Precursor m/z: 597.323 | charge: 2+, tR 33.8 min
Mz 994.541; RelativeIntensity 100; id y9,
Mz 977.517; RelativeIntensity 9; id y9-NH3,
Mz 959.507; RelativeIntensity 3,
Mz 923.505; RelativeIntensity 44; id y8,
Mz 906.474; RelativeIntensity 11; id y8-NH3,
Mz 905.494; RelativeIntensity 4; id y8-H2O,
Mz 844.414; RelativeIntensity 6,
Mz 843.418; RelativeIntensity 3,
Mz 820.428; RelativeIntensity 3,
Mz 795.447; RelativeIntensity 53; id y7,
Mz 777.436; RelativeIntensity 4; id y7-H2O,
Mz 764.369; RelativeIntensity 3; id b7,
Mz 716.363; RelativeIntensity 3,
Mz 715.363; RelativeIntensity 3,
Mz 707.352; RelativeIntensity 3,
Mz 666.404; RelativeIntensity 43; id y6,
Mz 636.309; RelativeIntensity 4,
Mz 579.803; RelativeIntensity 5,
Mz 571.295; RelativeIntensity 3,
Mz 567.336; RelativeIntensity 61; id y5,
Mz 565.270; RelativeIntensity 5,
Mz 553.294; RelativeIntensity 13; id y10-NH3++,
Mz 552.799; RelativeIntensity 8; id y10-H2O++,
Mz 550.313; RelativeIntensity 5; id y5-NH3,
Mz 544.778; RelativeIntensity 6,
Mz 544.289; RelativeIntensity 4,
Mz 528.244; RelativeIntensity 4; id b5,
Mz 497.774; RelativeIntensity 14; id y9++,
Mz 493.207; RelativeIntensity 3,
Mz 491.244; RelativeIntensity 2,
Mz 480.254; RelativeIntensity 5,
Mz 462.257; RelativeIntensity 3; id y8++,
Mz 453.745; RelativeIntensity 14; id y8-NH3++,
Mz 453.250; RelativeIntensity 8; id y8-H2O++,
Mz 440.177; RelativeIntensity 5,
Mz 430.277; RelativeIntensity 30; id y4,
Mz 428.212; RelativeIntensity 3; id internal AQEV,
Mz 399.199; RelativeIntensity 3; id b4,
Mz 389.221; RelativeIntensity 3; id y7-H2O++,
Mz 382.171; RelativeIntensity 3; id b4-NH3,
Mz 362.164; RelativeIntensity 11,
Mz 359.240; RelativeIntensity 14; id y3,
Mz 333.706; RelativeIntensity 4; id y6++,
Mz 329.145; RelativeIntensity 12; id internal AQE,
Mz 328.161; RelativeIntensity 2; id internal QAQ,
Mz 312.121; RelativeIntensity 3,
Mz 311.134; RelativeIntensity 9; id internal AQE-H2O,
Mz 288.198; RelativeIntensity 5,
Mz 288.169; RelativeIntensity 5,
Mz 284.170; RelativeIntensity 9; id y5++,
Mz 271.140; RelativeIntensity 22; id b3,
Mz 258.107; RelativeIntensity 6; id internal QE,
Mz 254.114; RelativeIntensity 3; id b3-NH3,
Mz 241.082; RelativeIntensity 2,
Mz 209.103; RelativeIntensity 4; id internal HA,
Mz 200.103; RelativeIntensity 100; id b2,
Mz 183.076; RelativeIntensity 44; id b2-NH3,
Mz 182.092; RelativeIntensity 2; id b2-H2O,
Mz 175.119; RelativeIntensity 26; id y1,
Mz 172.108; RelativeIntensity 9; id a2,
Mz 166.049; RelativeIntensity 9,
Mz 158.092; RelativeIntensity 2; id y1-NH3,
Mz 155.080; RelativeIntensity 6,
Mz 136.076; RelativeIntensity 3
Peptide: AQAQEVHAALR
Chance of being right: 99%
Share of listed intensity explained: 86%
Backbone bonds with an ion: 8 of 10
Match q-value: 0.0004
Protein's organism: Cupriavidus metallidurans
Observed mass: 1192.631 Da
Termini: one end was not made by the enzyme
Residues the ladder does not order: A1-Q2, A9-L10

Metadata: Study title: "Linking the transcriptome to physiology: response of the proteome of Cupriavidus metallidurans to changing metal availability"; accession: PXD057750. The sample derives from Cupriavidus metallidurans CH34. Sample conditions: medium: Tris-buffered mineral salt medium with sodium gluconate. Proteins were digested with trypsin. Instrument: Orbitrap Exploris 480; fragmentation: HCD.